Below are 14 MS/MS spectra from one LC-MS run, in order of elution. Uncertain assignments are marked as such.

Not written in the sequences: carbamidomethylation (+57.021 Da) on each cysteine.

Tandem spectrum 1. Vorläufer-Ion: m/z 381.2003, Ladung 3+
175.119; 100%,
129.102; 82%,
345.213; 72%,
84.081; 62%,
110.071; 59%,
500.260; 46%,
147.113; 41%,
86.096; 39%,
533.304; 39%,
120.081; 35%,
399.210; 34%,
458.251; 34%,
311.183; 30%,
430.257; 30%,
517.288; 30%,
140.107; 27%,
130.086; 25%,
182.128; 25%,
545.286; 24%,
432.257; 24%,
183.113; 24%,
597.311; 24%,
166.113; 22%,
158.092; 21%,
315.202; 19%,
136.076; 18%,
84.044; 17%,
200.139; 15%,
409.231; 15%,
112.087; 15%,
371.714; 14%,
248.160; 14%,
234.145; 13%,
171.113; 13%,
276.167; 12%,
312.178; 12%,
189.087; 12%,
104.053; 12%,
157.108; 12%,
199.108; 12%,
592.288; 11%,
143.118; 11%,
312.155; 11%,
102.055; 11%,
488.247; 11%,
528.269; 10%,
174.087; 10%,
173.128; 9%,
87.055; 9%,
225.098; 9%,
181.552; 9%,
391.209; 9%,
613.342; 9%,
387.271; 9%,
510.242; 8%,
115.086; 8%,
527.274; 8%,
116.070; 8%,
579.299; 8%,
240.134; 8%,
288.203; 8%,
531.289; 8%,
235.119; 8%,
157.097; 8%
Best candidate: RPGFSPTSHR [0.99]
Mass error: +0.2 ppm
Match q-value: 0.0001
From protein: General transcription factor 3C polypeptide 2 (GTF3C2, Q8WUA4)
Species: Homo sapiens
Order taken from the database: R1-G3
Annotation: immonium H at 110.07 | immonium R-NH3 at 112.09 | immonium F at 120.08 | y1-H2O at 157.11 | y1-NH3 at 158.09 | y1 at 175.12 | b3 at 311.18 | y2 at 312.18 | y3 at 399.21 | a4 at 430.26 | b4 at 458.25 | y4 at 500.26 | a5 at 517.29 | b5-H2O at 527.27 | b5 at 545.29 | y5-H2O at 579.30 | y5 at 597.31

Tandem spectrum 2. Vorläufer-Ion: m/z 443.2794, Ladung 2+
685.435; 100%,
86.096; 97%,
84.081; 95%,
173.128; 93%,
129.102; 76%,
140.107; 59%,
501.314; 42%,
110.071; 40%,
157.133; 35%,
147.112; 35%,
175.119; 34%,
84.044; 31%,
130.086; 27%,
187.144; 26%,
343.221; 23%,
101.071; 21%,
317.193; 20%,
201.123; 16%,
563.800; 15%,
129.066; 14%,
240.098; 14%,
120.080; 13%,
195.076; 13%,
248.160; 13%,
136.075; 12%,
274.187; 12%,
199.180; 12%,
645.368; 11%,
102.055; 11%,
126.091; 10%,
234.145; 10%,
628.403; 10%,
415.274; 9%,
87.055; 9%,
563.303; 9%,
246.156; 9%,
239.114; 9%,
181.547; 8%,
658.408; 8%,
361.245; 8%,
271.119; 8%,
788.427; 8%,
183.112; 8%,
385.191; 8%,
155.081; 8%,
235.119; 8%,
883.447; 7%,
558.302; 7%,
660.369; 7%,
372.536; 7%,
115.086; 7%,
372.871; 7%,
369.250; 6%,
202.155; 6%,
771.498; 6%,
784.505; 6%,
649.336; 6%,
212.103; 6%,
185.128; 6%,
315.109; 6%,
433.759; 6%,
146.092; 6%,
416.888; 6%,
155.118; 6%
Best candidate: TVGKKQPK [0.95]
Mass error: -0.1 ppm
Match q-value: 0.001
From protein: AF4/FMR2 family member 4 (AFF4, Q9UHB7)
Species: Homo sapiens
Order taken from the database: G3-P7
Annotation: immonium Q-NH3 at 84.04 | immonium K-NH3 at 84.08 | immonium Q at 101.07 | y1-H2O at 129.10 | y1-NH3 at 130.09 | y1 at 147.11 | a2 at 173.13 | b2-H2O at 183.11 | b2 at 201.12 | y6^2 at 343.22 | y6 at 685.44 | y7 at 784.51

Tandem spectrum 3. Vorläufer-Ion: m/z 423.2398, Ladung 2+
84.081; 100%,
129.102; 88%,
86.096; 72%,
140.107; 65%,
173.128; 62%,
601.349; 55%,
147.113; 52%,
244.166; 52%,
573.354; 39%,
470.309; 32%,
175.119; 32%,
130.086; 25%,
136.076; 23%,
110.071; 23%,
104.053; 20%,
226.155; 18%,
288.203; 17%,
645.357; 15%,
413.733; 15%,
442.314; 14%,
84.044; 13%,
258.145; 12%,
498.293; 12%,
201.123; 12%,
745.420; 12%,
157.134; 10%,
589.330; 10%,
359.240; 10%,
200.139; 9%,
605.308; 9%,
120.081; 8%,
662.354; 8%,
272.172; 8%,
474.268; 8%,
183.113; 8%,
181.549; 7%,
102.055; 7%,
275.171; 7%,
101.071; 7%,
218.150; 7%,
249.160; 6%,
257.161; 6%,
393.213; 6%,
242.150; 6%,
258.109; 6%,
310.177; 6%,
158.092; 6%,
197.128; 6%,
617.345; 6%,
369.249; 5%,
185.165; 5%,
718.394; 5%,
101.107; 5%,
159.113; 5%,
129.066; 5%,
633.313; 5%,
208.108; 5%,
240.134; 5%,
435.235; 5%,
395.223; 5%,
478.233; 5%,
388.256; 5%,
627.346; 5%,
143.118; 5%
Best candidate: KQELEAK [0.35]
Annotation: immonium E-H2O at 84.04 | immonium K-NH3 at 84.08 | immonium L/I at 86.10 | immonium Q at 101.07 | a1 at 101.11 | immonium E at 102.06 | y1-H2O at 129.10 | y1-NH3 at 130.09 | y1 at 147.11 | y2-H2O at 200.14 | y2-NH3 at 201.12 | y2 at 218.15 | b2-NH3 at 240.13 | b2 at 257.16 | y5 at 589.33

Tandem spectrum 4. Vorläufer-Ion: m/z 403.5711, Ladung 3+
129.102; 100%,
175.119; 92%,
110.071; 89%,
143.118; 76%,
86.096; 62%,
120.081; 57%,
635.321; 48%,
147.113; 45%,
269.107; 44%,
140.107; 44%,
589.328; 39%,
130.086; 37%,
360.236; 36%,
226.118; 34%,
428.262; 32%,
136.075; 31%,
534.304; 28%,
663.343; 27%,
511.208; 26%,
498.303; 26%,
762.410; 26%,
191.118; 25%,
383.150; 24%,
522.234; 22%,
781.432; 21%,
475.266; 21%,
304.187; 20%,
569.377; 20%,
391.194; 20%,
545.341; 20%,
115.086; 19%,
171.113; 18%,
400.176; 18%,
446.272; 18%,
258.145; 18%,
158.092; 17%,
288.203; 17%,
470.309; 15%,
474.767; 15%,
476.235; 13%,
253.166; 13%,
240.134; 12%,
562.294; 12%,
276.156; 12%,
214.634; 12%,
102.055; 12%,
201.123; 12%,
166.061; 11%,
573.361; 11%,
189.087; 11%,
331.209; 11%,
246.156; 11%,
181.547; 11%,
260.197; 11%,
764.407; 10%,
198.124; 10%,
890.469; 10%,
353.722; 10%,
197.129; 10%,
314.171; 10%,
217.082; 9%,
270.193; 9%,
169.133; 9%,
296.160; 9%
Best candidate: KQLLHLAEEK [0.90]
Mass error: -0.8 ppm
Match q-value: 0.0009
From protein: Vigilin (HDLBP, Q00341)
Species: Homo sapiens
Order taken from the database: K1-H5, A7-E8
Annotation: immonium L/I at 86.10 | immonium E at 102.06 | immonium H at 110.07 | b2-H2O^2 at 120.08 | y1-H2O at 129.10 | y1-NH3 at 130.09 | y1 at 147.11 | b2-NH3 at 240.13 | y2-H2O at 258.15 | y2 at 276.16 | int LAE-H2O at 296.16 | int LAE at 314.17 | y4 at 476.24 | y5 at 589.33
Probably co-isolated: MHNQIPQVTSDGKR, charge 4, m/z 403.46; its peaks: y1 at 175.12 | b2 at 269.11 | y3 at 360.24 | b3 at 383.15 | b4 at 511.21 | y5 at 562.29 | y6 at 663.34 | y7 at 762.41 | y8 at 890.47

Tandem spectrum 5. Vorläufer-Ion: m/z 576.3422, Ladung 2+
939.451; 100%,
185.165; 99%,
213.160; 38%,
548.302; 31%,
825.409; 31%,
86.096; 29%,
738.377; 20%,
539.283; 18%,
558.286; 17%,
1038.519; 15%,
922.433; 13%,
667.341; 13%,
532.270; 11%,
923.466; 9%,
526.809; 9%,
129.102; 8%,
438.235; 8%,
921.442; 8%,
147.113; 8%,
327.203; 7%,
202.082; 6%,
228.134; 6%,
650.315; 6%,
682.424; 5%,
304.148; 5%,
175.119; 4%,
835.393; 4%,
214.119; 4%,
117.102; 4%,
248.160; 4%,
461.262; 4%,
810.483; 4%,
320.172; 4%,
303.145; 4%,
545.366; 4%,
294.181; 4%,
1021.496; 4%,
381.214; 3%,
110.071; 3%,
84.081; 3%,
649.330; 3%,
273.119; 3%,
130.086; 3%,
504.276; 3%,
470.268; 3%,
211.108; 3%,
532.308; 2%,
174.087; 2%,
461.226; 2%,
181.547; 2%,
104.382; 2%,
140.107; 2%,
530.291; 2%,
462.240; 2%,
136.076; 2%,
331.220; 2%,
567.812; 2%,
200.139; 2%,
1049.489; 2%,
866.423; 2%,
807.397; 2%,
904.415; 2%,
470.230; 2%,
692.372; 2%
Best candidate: KHESPLLVTK [0.90]
Mass error: -1.0 ppm
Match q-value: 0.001
From protein: Run domain Beclin-1-interacting and cysteine-rich domain-containing protein (RUBCN, Q92622)
Species: Homo sapiens
Order taken from the database: K1-L6, L7-V8
Annotation: immonium K-NH3 at 84.08 | immonium L/I at 86.10 | immonium H at 110.07 | y1-H2O at 129.10 | y1-NH3 at 130.09 | y1 at 147.11 | y2 at 248.16 | b6 at 692.37
Probably co-isolated: IVNSAQTGSFK, charge 2, m/z 576.31; its peaks: b2 at 213.16 | y2 at 294.18 | b3 at 327.20 | y3 at 381.21 | y4 at 438.24 | y5 at 539.28 | y6 at 667.34 | y7 at 738.38 | y8 at 825.41 | y9 at 939.45 | y10 at 1038.52

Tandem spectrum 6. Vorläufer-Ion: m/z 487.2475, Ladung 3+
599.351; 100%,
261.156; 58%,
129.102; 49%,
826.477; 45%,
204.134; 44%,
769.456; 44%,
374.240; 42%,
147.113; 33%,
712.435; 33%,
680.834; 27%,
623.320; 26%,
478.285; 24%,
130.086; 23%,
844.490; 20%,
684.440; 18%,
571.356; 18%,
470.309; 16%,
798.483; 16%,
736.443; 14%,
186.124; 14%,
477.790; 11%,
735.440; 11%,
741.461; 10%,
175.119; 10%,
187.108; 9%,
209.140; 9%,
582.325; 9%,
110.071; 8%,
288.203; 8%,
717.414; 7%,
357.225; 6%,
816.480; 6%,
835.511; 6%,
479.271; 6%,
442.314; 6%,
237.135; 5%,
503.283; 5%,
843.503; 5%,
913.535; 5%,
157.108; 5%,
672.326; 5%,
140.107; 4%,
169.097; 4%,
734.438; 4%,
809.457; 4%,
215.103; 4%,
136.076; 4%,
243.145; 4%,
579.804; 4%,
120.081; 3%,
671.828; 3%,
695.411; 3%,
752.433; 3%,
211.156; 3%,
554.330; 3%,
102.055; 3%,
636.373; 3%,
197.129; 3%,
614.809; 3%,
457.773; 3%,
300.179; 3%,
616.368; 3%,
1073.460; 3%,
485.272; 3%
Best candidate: VDSGYRVHEELR [0.90]
Mass error: -0.6 ppm
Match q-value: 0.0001
From protein: Neutral alpha-glucosidase AB (GANAB, Q14697)
Species: Homo sapiens
Order taken from the database: G4-E10
Annotation: immonium E at 102.06 | immonium H at 110.07 | immonium Y at 136.08 | y1-H2O at 157.11 | y1 at 175.12 | a2 at 187.11 | b2 at 215.10 | y2 at 288.20 | y9^2 at 579.80 | y10-NH3^2 at 614.81 | y10^2 at 623.32 | y11-H2O^2 at 671.83 | y11-NH3^2 at 672.33 | y11^2 at 680.83

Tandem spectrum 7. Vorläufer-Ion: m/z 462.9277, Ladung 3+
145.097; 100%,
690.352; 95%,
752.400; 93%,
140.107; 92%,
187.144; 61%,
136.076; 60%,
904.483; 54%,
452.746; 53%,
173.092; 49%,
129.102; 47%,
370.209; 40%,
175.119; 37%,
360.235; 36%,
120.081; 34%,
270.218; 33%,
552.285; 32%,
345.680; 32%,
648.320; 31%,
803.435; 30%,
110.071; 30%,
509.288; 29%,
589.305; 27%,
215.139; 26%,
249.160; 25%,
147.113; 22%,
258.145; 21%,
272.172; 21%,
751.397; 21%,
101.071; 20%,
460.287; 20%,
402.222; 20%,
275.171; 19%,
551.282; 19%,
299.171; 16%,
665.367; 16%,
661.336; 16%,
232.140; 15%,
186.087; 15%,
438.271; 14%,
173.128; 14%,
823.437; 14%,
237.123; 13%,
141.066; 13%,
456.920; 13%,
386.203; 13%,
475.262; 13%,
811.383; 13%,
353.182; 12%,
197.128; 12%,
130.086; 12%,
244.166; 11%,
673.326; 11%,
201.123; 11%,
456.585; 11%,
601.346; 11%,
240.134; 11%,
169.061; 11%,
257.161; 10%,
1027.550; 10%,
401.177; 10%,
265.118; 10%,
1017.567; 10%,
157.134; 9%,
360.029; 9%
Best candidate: QIQTLIQGTQTR [0.85]
Mass error: -1.0 ppm
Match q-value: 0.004
From protein: Structural maintenance of chromosomes protein 1B (SMC1B, Q8NDV3)
Species: Homo sapiens
Order taken from the database: Q1-Q3, T4-L5, Q7-T11
Annotation: a1 at 101.07 | y1 at 175.12 | int IQG at 299.17 | y6^2 at 345.68 | b3-NH3 at 353.18 | b3 at 370.21 | y7^2 at 402.22 | parent-H2O^3 at 456.92 | y9^2 at 509.29 | y6-NH3 at 673.33 | y6 at 690.35 | y7 at 803.44 | y9 at 1017.57

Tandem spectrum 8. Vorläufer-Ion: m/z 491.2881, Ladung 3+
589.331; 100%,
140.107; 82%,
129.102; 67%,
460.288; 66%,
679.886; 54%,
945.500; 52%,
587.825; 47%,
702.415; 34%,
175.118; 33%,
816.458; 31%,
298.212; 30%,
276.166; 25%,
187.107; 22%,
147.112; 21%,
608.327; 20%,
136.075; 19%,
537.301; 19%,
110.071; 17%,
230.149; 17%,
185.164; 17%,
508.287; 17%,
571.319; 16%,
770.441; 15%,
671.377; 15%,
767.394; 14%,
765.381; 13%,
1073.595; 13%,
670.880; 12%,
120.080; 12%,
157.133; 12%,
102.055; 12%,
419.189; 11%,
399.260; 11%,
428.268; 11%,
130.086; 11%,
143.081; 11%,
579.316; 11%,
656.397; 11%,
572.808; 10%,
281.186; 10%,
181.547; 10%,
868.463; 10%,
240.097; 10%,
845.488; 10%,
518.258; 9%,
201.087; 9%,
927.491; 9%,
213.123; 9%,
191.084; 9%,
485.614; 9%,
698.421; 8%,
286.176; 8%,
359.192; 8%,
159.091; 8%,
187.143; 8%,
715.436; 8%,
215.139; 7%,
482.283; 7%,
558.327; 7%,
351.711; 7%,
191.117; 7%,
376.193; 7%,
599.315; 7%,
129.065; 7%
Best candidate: LATLNEKLTALER [0.98]
Mass error: +1.3 ppm
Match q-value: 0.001
From protein: Protein BRICK1 (BRK1, Q8WUW1)
Species: Homo sapiens
Order taken from the database: A2-T3, N5-K7, T9-E12
Annotation: immonium E at 102.06 | a2 at 157.13 | y1 at 175.12 | b3 at 286.18 | y6^2 at 351.71 | b4 at 399.26 | parent-NH3^3 at 485.61 | y9^2 at 537.30 | y5-H2O at 571.32 | y5 at 589.33 | y12-H2O^2 at 670.88 | y12-NH3^2 at 671.38 | y12^2 at 679.89 | y6 at 702.42 | b7 at 770.44 | y9 at 1073.60

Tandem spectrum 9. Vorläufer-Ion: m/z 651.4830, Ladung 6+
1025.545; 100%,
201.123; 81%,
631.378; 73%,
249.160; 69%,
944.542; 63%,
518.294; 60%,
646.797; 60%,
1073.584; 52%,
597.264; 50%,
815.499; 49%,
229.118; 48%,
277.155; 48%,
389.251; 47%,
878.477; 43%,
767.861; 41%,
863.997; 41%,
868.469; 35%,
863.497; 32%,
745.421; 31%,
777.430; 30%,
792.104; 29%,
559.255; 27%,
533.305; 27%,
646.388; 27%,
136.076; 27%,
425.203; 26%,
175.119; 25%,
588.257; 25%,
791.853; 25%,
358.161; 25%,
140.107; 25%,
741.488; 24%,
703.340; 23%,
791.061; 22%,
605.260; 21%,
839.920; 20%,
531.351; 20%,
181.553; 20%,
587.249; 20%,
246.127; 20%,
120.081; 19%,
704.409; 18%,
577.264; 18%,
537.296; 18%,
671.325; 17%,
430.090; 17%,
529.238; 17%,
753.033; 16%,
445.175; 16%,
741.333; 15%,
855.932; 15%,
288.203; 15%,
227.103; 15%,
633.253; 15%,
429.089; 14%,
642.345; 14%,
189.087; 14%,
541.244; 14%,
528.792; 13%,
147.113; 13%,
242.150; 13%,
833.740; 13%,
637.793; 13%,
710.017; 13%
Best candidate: EQRDPTVHDDVLELEMDELNRHECMAPLTALVK [0.90]
Mass error: -1.5 ppm
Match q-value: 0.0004
From protein: DNA-dependent protein kinase catalytic subunit (PRKDC, P78527)
Species: Homo sapiens
Order taken from the database: E1-D4, P5-D10, M16-A26, P27-L28, T29-V32
Annotation: y1 at 147.11 | b4 at 529.24 | y5 at 531.35 | b10-H2O^2 at 588.26 | b10^2 at 597.26 | b11-H2O^2 at 637.79 | b11^2 at 646.80 | b12^2 at 703.34 | y18^3 at 710.02 | y7 at 741.49 | y19^3 at 753.03 | b13^2 at 767.86 | y21^3 at 833.74
Probably co-isolated: YIFTMLSSLAR, charge 2, m/z 651.35; its peaks: y1 at 175.12 | b2 at 277.16 | y5 at 533.31 | y6 at 646.39 | y7 at 777.43 | y8 at 878.48 | y9 at 1025.55

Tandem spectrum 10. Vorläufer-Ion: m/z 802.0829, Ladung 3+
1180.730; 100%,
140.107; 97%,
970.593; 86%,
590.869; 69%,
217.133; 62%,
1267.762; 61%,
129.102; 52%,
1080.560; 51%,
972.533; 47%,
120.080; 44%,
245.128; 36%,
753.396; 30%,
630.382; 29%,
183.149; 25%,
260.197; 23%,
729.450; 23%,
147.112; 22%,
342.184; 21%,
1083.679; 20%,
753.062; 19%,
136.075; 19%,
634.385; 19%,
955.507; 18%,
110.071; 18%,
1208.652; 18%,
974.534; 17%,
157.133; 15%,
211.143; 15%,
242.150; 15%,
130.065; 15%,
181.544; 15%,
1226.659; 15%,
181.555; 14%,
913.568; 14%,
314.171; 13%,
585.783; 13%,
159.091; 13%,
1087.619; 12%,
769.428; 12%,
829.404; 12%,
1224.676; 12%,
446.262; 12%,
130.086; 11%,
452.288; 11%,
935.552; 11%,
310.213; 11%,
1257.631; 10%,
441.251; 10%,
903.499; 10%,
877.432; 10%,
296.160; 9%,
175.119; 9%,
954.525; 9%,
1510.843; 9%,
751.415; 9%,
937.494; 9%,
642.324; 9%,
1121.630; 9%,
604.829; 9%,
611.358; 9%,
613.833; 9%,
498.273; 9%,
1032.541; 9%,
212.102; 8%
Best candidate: FPPATENFLYHLAAAEQMLKI [0.90]
Mass error: -1.2 ppm
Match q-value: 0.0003
Order taken from the database: A4-Y10, A14-L19, K20-I21
Annotation: immonium H at 110.07 | immonium F at 120.08 | immonium Y at 136.08 | a2 at 217.13 | b2 at 245.13 | y2 at 260.20 | b3 at 342.18 | y20^3 at 753.06 | y20^3+i at 753.40 | y8 at 903.50 | y9 at 974.53 | y19^2 at 1080.56 | y10 at 1087.62 | y11 at 1224.68

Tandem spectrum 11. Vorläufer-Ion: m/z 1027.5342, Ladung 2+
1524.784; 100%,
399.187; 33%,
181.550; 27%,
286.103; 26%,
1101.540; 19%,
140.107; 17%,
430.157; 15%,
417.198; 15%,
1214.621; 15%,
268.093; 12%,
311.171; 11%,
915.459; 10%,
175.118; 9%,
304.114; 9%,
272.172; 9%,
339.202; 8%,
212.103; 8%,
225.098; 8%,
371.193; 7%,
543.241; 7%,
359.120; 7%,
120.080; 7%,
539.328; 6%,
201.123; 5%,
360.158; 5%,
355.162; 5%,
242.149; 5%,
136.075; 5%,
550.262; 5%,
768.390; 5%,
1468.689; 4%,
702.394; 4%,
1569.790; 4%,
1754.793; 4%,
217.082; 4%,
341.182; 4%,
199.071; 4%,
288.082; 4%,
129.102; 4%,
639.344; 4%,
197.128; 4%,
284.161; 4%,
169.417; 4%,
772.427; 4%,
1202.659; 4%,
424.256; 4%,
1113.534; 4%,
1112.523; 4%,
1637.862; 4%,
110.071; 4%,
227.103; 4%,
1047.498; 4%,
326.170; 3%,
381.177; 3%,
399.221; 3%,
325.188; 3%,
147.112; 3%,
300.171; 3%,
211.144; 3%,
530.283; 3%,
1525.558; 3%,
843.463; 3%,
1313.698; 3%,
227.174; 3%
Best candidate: DTSLIPNVLWFEYTVTR [0.99]
Mass error: +0.9 ppm
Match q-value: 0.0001
From protein: Dolichyldiphosphatase 1 (DOLPP1, Q86YN1)
Species: Homo sapiens
Order taken from the database: D1-T2, P6-N7, Y13-T16
Annotation: immonium F at 120.08 | immonium Y at 136.08 | y1 at 175.12 | b2-H2O at 199.07 | int SL at 201.12 | int IP at 211.14 | int PN at 212.10 | b2 at 217.08 | int LI at 227.17 | b3-H2O at 286.10 | int LW at 300.17 | b3 at 304.11 | int PNV at 311.17 | int IPN at 325.19 | b4-H2O at 399.19 | b4 at 417.20 | int IPNV at 424.26 | b5 at 530.28 | y5 at 639.34 | y6 at 768.39 | y7 at 915.46 | y8 at 1101.54 | y9 at 1214.62 | y10 at 1313.70 | y12 at 1524.78 | y13 at 1637.86

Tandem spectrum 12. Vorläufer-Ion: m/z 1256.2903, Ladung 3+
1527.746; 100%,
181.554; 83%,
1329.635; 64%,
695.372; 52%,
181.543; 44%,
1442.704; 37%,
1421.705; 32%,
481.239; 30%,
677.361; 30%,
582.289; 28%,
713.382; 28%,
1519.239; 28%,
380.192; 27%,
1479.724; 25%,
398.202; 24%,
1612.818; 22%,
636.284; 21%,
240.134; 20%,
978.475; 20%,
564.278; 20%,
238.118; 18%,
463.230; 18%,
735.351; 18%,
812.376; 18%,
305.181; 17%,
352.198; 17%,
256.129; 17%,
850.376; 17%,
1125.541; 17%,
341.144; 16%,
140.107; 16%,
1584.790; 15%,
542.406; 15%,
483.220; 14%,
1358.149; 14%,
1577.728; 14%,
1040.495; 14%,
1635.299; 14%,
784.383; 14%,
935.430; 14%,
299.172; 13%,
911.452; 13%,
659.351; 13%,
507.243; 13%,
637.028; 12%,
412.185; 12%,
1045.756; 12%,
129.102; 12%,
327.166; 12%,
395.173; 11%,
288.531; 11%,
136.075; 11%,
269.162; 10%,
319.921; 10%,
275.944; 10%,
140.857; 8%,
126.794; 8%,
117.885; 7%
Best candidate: TGPAATTLPDGAAAESLVESSEVAVIGFFKDVESDSAK [0.90]
Mass error: +0.5 ppm
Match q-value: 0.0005
From protein: Protein disulfide-isomerase (P4HB, P07237)
Species: Homo sapiens
Order taken from the database: T1-P3, T6-L8, P9-D10, G11-V23, A24-V25, G27-F28, S34-D35, S36-K38
Annotation: y1-H2O at 129.10 | b3-H2O at 238.12 | int PAA at 240.13 | b3 at 256.13 | a4 at 299.17 | y3 at 305.18 | b4 at 327.17 | int PDGA at 341.14 | b5-H2O at 380.19 | b5 at 398.20 | int PDGAA at 412.19 | b6-H2O at 481.24 | int PDGAAA at 483.22 | y5 at 507.24 | b7-H2O at 582.29 | y6 at 636.28 | b8-H2O at 695.37 | b8 at 713.38 | y7 at 735.35 | y8 at 850.38 | y9 at 978.48 | y10 at 1125.54 | y12 at 1329.64 | y28^2 at 1421.71 | y13 at 1442.70 | y30-NH3^2 at 1519.24 | y30^2 at 1527.75 | y15 at 1612.82

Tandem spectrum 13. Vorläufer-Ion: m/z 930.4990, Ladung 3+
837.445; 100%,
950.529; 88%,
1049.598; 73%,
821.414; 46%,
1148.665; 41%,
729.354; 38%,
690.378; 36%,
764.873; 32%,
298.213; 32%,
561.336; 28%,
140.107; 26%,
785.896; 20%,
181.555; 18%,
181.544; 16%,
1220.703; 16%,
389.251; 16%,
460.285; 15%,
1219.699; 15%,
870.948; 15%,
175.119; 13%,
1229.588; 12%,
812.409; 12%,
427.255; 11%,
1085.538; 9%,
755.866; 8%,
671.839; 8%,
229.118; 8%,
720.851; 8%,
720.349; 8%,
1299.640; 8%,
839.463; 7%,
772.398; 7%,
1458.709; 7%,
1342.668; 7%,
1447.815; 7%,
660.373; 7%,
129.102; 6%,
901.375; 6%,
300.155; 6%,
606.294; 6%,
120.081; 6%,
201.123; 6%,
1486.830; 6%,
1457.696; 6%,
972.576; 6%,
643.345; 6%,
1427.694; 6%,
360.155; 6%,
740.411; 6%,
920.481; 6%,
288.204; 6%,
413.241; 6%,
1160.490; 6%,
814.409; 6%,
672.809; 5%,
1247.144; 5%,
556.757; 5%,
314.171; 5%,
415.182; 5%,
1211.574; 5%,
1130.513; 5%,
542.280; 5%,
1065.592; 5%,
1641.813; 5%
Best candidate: RCGGQGDLLSGSLGVLVHWALLAGPQK [0.45]; alternatively QMGRPWEIGKAFDLSAPIAPLHKAR [0.10]
Different peptides fit this precursor.
Annotation under the best match: y1-H2O at 129.10 | b15-H2O^2 at 720.35 | b15-NH3^2 at 720.85 | b15^2 at 729.35 | b16^2 at 785.90 | y11 at 1219.70 | y11+i at 1220.70 | b15 at 1457.70 | b15+i at 1458.71
Probably co-isolated: FGVEQDVDMVFASFIR, charge 2, m/z 930.45; its peaks: y1 at 175.12 | y2 at 288.20 | y6 at 740.41 | y9 at 1085.54 | y11 at 1299.64 | y12 at 1427.69

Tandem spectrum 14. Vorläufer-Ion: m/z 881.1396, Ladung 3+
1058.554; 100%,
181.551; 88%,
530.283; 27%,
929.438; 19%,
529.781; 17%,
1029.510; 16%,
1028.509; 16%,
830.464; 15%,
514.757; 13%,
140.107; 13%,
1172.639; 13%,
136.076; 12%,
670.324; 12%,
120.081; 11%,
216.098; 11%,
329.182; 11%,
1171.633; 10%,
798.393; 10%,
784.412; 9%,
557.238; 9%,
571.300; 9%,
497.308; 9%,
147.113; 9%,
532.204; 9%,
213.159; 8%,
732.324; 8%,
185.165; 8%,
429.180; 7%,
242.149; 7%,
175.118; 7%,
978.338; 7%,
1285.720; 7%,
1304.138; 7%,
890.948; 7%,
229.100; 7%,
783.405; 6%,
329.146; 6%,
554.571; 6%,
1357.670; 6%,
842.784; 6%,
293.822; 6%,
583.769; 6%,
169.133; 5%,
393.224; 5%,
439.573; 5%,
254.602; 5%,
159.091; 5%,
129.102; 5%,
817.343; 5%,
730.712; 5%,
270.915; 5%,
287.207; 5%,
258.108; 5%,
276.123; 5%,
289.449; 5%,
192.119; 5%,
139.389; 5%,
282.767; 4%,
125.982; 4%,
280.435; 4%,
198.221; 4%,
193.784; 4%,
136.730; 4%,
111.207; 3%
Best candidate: ESLDDRGRVISELLTPLQAELMR [0.90]
Mass error: +2.4 ppm
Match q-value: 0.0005
From protein: PRAME family member 22 (PRAMEF22, A3QJZ6)
Species: Homo sapiens
Order taken from the database: E1-R8, S11-E12, T15-M22
Annotation: y1 at 175.12 | int QAE at 329.15 | b9^2 at 514.76 | y9^2 at 529.78 | b10^2 at 571.30 | b12-H2O^2 at 670.32 | b14-H2O^2 at 783.41 | b8 at 929.44 | b9 at 1028.51 | b9+i at 1029.51 | y9 at 1058.55 | y10 at 1171.63 | y10+i at 1172.64 | b12 at 1357.67

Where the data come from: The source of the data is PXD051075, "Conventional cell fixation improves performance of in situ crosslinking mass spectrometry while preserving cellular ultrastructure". Organisms in this study: Escherichia coli and Homo sapiens. Recorded for this sample: strain: A549; material: cells; treatment: 4% formaldehyde fixation; dose: 1 mM labeling reagent; time: 30 min labeling; medium: Ham's F-12K with 10% FBS. Proteins were digested with trypsin. Fragmentation by HCD; spectra measured on Orbitrap Eclipse.